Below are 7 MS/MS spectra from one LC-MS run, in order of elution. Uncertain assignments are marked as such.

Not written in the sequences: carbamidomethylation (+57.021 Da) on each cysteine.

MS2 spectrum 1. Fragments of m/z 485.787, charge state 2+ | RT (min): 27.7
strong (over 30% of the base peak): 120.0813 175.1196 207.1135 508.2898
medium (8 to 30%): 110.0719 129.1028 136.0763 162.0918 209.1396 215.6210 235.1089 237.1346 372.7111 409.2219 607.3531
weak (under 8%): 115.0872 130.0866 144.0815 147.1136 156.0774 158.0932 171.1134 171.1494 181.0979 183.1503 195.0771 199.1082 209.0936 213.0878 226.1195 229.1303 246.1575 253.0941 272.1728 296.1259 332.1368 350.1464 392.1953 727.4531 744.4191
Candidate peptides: no peptide assigned

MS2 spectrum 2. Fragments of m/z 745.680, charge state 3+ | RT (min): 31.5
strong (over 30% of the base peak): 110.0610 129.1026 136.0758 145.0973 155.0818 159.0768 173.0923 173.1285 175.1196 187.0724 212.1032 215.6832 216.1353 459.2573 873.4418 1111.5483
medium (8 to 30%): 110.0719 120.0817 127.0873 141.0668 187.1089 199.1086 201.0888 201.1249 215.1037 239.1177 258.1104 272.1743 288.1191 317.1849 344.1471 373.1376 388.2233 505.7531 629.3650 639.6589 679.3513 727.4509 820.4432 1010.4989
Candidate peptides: unassigned

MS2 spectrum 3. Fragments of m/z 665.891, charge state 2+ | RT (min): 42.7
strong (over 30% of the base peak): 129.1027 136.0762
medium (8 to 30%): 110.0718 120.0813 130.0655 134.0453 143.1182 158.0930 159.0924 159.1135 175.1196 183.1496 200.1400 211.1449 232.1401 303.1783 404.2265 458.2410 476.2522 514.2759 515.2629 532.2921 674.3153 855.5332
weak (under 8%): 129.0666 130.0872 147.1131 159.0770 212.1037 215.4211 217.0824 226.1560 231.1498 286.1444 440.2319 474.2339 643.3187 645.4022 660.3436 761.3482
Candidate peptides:
* EAKFPILSANIK (confidence 90%)
Mods: none; Chemical formula: C62H103N15O17; Protein: 5'-nucleotidase (NT5E, P21589); Species: Homo sapiens
Fragment annotation: 147.1131 [y1 +K], 645.4022 [y6], 855.5332 [y8 +PI], 476.2522 [b4], 129.1027 [y1-H2O], 130.0872 [y1-NH3], 458.2410 [b4-H2O], 120.0813 [imm. F]

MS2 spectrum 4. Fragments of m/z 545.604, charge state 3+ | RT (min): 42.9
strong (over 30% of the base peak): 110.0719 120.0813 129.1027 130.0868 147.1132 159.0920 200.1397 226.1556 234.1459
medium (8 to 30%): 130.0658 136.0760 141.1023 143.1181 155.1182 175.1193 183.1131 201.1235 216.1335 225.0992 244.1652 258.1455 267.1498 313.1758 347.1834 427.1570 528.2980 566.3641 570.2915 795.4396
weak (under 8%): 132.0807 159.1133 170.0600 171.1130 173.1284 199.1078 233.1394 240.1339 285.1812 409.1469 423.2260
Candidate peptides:
* NIHSSDWPKFFEK (confidence 90%)
Mods: none; Chemical formula: C77H107N19O21; Protein: RNA transcription, translation and transport factor protein (RTRAF, Q9Y224); Species: Homo sapiens
Fragment annotation: 147.1132 [y1 +K], 423.2260 [y3 +FE], 570.2915 [y4 +F], 795.4396 [y6 +PK], 129.1027 [y1-H2O], 130.0868 [y1-NH3], 258.1455 [y2-H2O], 130.0658 [y2-NH3²⁺], 347.1834 [b3-H2O], 200.1397 [a2], 225.0992 [internal-HS], 226.1556 [internal-PK], 427.1570 [internal-HSSD], 110.0719 [imm. H], 120.0813 [imm. F], 159.0920 [imm. W]

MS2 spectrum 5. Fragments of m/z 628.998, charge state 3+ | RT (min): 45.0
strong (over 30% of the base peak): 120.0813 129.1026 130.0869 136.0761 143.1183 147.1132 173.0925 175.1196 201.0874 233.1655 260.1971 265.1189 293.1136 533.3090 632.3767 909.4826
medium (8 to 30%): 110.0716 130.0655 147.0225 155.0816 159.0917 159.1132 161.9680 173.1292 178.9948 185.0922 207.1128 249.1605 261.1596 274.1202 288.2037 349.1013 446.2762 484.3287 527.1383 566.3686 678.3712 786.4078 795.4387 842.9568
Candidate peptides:
* AELSEGQVRQLEEQLR (confidence 90%)
Mods: none; Chemical formula: C78H133N25O29
Fragment annotation: 175.1196 [y1 +R], 288.2037 [y2 +L], 678.3712 [y11²⁺], 786.4078 [y13²⁺ +SE], 842.9568 [y14²⁺ +L], 201.0874 [b2 +AE], 173.0925 [a2]

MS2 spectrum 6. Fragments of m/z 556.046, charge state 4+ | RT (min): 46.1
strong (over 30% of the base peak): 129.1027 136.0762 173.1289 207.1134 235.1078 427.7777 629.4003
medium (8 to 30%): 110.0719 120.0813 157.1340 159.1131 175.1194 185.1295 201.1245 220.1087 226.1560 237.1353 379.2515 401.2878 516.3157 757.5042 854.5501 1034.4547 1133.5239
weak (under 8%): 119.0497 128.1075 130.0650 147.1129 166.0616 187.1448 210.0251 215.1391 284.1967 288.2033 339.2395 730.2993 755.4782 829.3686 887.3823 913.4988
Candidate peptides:
* AYVFERDQSVGDPKIDLIR (confidence 90%)
Mods: none; Chemical formula: C99H157N27O31; Protein: Lysosome membrane protein 2 (SCARB2, Q14108); Species: Homo sapiens
Fragment annotation: 175.1194 [y1 +R], 288.2033 [y2 +I], 401.2878 [y3 +L], 516.3157 [y4 +D], 629.4003 [y5 +I], 379.2515 [y6²⁺ +K], 854.5501 [y7 +P], 427.7777 [y7²⁺], 235.1078 [b2 +AY], 207.1134 [a2], 226.1560 [internal-PK], 339.2395 [internal-PKI], 120.0813 [imm. F], 136.0762 [imm. Y]

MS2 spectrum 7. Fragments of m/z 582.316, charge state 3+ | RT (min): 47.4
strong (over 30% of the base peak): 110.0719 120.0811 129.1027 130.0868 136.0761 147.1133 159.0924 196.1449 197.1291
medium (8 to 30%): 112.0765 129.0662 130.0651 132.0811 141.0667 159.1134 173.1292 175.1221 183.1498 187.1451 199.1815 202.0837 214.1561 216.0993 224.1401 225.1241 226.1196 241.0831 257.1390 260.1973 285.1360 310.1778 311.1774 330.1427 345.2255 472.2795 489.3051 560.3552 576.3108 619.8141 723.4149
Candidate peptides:
* QLEEQLRIMDQTLK (confidence 60%)
Fragment annotation: 147.1133 [y1 +K], 260.1973 [y2 +L], 489.3051 [y4 +QT], 129.1027 [y1-H2O], 130.0868 [y1-NH3], 472.2795 [y4-NH3], 224.1401 [b2-H2O], 225.1241 [b2-NH3], 619.8141 [b10-H2O²⁺], 214.1561 [a2], 576.3108 [p-H2O³⁺]

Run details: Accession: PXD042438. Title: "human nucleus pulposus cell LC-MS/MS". Taxon: Homo sapiens. Human nucleus pulposus cells were used to immunoprecipitate endogenous TFEB in order to identify TFEB-binding proteins and check TFEB lysine methylation status in the context of intervertebral disc degeneration. The single deposited run is a processed search result of the TFEB co-immunoprecipitate. Recorded for this sample: material: nucleus pulposus cells; extract: co-immunoprecipitate, SDS-PAGE in-gel digest. The enzyme used for digestion was trypsin. The peptide ions were fragmented by HCD; the mass spectrometer was Q Exactive.